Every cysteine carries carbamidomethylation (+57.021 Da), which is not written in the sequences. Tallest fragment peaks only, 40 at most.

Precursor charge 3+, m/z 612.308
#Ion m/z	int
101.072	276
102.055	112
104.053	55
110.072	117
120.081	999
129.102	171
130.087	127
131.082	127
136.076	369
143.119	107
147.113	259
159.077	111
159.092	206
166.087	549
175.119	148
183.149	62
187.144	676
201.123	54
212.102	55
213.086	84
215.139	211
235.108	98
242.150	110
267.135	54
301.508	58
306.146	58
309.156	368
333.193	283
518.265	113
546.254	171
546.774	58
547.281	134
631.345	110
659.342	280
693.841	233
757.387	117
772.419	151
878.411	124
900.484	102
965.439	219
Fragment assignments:
147.113 y1 +K
333.193 y2 +W
878.411 y7
965.439 y8 +S
693.841 y12++
215.139 b2 +TI
757.387 b7
129.102 y1-H2O
130.087 y1-NH3
187.144 a2
309.156 int(PPN)
102.055 imm(E)
104.053 imm(M)
136.076 imm(Y)
159.092 imm(W)
Possible peptides:
1. TIYAPPNISDMEAVWK 0.90
Modifications: none
Calculated mass: 1833.8971 Da
Bond coverage: 7 of 15
Observed mass: 1833.902 Da
Specificity: one end was not made by the enzyme
Order not fixed by the main ion series: T1-I2, Y3-A4, P5-N7, D10-V14

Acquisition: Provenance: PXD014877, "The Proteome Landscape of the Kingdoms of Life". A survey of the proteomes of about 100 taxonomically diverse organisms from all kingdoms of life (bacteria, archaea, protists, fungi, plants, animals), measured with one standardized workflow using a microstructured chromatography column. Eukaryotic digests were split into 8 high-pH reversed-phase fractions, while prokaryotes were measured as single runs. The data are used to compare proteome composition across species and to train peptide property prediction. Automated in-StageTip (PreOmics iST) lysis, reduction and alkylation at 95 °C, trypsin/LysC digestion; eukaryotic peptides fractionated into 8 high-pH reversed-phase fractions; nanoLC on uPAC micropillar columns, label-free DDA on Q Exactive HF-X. Conditions of this sample: organism: Gallus gallus; fraction: high-pH fraction 7. Cleaved with trypsin. Precursor fragmentation: HCD.